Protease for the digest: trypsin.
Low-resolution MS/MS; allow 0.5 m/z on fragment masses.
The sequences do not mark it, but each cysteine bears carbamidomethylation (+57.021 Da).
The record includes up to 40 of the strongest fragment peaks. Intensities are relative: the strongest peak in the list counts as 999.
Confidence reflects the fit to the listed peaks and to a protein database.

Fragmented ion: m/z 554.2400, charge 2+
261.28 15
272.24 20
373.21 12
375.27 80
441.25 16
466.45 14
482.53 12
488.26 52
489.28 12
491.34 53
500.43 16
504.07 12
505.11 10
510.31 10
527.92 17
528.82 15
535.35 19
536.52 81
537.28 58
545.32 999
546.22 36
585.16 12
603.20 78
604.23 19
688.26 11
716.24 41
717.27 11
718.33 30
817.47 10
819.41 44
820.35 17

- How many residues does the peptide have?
  The peptide is 9 residues long.

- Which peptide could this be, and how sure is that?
  QCTDDINNK
Confidence in the match: confident, 99%
Other possibilities: none in contention

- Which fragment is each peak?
    375.27 y3
  488.26 y4
  718.33 y6
  819.41 y7
  603.20 b5-NH3
  716.24 b6-NH3
  545.32 p-H2O++
  489.28 y4 isotope
  604.23 b5-NH3 isotope
  717.27 b6-NH3 isotope
  820.35 y7 isotope

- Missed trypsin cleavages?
  No, none.

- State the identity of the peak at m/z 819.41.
  What appears at m/z 819.41 is y7, namely the last 7 residues (TDDINNK), charge 1+.

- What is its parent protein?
  Condensation domain-containing protein (CGI_10019737, K1QDI2), residues 379 to 387; number of other genes with the same peptide: 7.

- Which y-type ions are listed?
  y3, y4, y6 and y7.